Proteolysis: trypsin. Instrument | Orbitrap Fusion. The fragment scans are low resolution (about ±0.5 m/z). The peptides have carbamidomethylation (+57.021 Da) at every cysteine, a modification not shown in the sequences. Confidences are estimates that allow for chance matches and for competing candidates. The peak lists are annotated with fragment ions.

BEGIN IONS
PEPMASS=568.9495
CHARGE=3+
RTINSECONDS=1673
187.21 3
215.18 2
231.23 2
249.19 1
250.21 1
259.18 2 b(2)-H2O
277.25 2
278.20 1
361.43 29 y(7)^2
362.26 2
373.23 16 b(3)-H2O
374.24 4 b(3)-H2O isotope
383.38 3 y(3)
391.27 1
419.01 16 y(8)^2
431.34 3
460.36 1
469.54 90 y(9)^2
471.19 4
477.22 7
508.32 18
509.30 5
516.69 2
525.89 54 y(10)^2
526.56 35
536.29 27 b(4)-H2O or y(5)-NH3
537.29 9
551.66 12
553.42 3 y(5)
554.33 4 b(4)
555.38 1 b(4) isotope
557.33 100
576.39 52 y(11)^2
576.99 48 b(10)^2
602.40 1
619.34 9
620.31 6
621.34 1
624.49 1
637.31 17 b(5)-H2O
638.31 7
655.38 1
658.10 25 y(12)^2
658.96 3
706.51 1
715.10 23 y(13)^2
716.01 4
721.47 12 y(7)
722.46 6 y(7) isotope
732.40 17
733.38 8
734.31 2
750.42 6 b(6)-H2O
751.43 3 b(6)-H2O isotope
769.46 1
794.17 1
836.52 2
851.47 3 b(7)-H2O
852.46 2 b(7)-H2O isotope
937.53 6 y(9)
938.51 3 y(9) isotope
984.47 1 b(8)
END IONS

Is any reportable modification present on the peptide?
Nope.

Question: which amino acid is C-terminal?
Arginine (R)

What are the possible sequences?
EFNYTITDPAGIHAR (0.99)

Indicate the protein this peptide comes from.
HPr family phosphocarrier protein (B2M23_13050, A0AAC9W3T3), residues 3 to 17; number of other genes with the same peptide: 1.

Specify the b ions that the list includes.
b4, b8 and b10.

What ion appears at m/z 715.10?
Ion y(13)^2 is the peak at m/z 715.10: the last 13 residues (NYTITDPAGIHAR), charge 2+.

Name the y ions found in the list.
y3, y5, y7, y8, y9, y10, y11, y12 and y13.